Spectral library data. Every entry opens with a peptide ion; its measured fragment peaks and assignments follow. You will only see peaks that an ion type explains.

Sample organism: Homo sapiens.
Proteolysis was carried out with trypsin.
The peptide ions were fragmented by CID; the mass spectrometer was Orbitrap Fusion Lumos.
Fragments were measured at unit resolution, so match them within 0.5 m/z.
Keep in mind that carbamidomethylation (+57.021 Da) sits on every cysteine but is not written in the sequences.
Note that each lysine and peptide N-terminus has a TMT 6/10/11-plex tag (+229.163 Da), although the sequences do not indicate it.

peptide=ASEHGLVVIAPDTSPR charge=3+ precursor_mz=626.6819
356.34	23	b5²⁺
412.97	43	b6²⁺
460.28	6	y4
462.54	91	b7²⁺
512.10	100	b8²⁺
517.31	2	b3
568.30	28	b9²⁺
604.23	89	b10²⁺
672.32	48	y6
743.37	29	y7
856.43	26	y8
955.54	17	y9
1054.54	4	y10
Conf.: 0.99